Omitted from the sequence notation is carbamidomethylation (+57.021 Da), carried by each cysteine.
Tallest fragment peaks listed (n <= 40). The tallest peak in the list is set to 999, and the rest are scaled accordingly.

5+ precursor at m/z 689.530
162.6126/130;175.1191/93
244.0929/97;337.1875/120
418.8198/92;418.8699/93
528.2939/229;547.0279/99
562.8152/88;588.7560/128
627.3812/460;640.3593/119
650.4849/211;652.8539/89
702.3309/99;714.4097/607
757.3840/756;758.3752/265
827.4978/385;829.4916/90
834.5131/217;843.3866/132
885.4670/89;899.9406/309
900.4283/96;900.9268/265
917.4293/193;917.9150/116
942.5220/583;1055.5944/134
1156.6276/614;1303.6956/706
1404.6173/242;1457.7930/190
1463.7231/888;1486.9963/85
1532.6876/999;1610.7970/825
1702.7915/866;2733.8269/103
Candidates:
* EGSTHNWQHVIDQIGMFCFTGLKPEQVER (probable)
Elemental formula: C151H227N43O46S2
Matched intensity: 61%
Bond coverage: 13 of 28
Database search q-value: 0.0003
Observed mass: 3442.614 Da
Identified fragments: {"y1+ +R": 175.12, "y6+": 757.38, "y7+ +K": 885.47, "y9+ +GL": 1055.59, "y9++": 528.29, "y10+ +T": 1156.63, "y11+ +F": 1303.70, "y12+ +C": 1463.72, "y13+ +F": 1610.80, "y15++ +GM": 899.94, "b10++": 588.76, "b12+ +ID": 1404.62, "b13+ +Q": 1532.69, "b15+ +IG": 1702.79, "b16++ +M": 917.43, "b15-NH3++": 843.39, "internal DQ": 244.09}

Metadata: Sample source (organism): Carassius carassius. Sample conditions: material: brain; extract: phosphopeptides (TiO2 enrichment). Proteins were subjected to digestion with trypsin. The instrument in this experiment was Q Exactive.